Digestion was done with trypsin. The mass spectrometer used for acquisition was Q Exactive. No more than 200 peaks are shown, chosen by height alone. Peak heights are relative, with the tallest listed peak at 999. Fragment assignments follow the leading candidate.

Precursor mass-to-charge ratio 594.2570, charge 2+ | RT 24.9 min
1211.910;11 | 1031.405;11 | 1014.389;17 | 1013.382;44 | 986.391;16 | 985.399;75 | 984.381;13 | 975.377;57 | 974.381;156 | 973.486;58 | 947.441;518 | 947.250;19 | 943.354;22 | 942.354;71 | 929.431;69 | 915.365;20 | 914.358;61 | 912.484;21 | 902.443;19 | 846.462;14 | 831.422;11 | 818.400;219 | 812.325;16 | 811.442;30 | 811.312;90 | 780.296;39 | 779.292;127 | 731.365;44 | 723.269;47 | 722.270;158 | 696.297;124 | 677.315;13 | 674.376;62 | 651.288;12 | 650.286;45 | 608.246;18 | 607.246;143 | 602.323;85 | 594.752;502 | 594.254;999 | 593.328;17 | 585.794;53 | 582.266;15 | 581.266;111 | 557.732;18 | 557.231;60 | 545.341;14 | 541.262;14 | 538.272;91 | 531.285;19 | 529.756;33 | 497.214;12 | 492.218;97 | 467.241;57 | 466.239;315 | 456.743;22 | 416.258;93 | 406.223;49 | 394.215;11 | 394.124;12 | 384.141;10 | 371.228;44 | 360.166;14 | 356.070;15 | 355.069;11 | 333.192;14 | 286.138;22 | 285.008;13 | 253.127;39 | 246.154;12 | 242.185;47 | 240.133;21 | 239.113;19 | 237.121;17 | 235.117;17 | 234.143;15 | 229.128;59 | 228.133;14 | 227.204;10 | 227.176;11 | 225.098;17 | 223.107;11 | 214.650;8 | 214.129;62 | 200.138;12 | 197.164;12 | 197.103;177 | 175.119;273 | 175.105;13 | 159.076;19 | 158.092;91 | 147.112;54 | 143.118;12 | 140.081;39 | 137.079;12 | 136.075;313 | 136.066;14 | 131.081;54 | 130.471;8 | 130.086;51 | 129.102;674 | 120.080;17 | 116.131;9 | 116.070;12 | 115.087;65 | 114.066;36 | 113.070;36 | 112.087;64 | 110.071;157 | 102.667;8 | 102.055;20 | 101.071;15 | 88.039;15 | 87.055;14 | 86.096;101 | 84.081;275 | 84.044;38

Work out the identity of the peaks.
594.254: precursor 2+
594.752: precursor 2+ M+1
466.239: y4
136.075: imm Y
175.119: y1
197.103: b2-NH3
722.270: b6
974.381: y8
607.246: b5
779.292: b7
696.297: y6
581.266: y5
492.218: b4
158.092: y1-NH3
811.312: y7
985.399: a9
942.354: b8
112.087: imm R-NH3
214.129: b2
914.358: a8
557.231: y9-NH3 2+
229.128: y2-NH3
975.377: y8 M+1
467.241: y4 M+1
723.269: b6 M+1
1013.382: b9
780.296: b7 M+1
943.354: b8 M+1
915.365: a8 M+1
608.246: b5 M+1
557.732: y9-NH3 2+ M+1
1014.389: b9 M+1
88.039: imm D
582.266: y5 M+1
360.166: b3-NH3
246.154: y2
137.079: imm Y M+1
394.124: int. YDD

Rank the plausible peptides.
- GRYDDDGYAR, probability 99%
Apparently also in the isolation window: LKESEADLQR, 2+, precursor 594.81. Ions: b2 242.185, b3 371.228, y3 416.258, y4 531.285, y5 602.323, y6 731.365, y7 818.400, y8 947.441